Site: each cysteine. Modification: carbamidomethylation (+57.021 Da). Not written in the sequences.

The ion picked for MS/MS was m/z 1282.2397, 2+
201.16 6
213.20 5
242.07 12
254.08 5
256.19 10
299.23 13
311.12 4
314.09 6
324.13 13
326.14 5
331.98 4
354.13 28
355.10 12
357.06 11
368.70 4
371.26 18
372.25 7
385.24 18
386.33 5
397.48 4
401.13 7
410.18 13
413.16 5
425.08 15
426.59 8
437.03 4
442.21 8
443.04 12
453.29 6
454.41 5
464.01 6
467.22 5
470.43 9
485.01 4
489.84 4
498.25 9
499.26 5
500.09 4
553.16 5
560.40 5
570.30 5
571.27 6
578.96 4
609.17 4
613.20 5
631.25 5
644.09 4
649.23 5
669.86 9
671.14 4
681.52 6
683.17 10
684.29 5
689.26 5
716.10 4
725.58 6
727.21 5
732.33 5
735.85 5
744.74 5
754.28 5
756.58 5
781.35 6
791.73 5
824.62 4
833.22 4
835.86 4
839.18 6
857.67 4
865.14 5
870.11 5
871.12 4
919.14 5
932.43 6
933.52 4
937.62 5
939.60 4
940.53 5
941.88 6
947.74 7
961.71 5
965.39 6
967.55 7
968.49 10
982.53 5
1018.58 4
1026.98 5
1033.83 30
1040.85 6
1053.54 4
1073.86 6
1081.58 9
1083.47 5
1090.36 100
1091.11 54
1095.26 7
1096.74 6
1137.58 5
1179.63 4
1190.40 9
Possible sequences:
  ALAELPSREGLLSMLLSVLQAPVR	99%
Modifications: none
Chemical formula: C114H199N31O33S
Theoretical neutral mass: 2562.4567 Da
Intensity explained: 37%
Bonds covered: 11 of 23
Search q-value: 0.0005
Protein: Large ribosomal subunit protein uL10 (rplJ, P42923)
Location: 125-148
Stretches of unproven order: A1-L2, P6-E9, G10-L11, L12-L15, L16-V18, P22-R24
Peaks accounted for: 371.26 y3+, 442.21 y4+, 570.30 y5+, 683.17 y6+, 982.53 y9+, 1033.83 y19++, 1090.36 y20++, 1190.40 y22++, 256.19 b3+, 385.24 b4+, 498.25 b5+, 967.55 b9+, 1137.58 b11+, 354.13 y3-NH3+, 425.08 y4-NH3+, 357.06 a4+, 470.43 a5+, 386.33 b4+ isotope, 684.29 y6+ isotope

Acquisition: The sample derives from Bacillus subtilis subsp. subtilis NCIB 3610 = ATCC 6051 = DSM 10. Conditions of this sample: strain: NCIB 3610; material: pellicle biofilm cells; time: 28 h. enzyme=trypsin. The peptide ions were fragmented by HCD. Expect fragment mass errors of up to 0.5 m/z.